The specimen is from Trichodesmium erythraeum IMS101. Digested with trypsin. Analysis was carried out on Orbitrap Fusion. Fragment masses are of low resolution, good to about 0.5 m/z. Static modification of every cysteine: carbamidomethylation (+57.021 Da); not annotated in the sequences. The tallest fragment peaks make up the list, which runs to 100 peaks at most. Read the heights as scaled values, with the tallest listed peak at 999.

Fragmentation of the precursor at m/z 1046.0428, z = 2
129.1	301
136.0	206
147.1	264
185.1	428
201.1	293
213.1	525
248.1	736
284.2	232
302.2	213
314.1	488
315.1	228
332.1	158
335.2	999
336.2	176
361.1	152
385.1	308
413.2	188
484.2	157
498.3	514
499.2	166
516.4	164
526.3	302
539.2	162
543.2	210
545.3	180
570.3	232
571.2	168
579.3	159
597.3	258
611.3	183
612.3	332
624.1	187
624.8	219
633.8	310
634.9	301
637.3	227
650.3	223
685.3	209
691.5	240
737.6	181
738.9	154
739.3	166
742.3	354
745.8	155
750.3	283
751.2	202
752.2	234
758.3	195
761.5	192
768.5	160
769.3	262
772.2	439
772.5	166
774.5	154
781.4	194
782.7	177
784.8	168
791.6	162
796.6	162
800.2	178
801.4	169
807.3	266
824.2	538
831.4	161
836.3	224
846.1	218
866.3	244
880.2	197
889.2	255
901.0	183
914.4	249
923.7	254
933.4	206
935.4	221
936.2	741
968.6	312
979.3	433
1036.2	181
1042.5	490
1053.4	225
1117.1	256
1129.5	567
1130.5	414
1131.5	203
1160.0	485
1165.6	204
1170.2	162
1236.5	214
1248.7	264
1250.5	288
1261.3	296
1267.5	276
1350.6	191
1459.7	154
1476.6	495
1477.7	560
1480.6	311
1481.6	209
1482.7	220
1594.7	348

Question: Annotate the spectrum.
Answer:
| m/z | ion |
|---|---|
| 129.1 | y1-18 |
| 136.0 | imm(Y) |
| 147.1 | y1 |
| 185.1 | a2 |
| 213.1 | b2 |
| 248.1 | y2 |
| 314.1 | b3 |
| 335.2 | y3 |
| 498.3 | y4 |
| 499.2 | y4 iso1 |
| 516.4 | a5 or b10-18(2+) |
| 526.3 | b5-18 |
| 597.3 | b6-18 |
| 611.3 | y5 |
| 633.8 | y11(2+) |
| 738.9 | y13(2+) |
| 742.3 | y6 |
| 774.5 | y14(2+) |
| 807.3 | b8-18 |
| 1042.5 | y9 |
| 1129.5 | y10 |
| 1130.5 | y10 iso1 |
| 1250.5 | b12 |
| 1459.7 | y13-17 |
| 1476.6 | y13 |
| 1477.7 | y13 iso1 |
| 1480.6 | b14 |
| 1481.6 | b14 iso1 |

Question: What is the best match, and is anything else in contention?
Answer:
1. IVTTEAPIHSSNVMLYSTK (very strong, 99%)

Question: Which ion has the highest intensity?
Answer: The peak at m/z 335.2 is assigned to y3, which represents the last 3 residues (STK), charge 1+.

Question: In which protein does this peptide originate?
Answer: Large ribosomal subunit protein uL24 (rplX, Q110B8), residues 75 to 93.

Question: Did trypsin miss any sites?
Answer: No missed cleavages.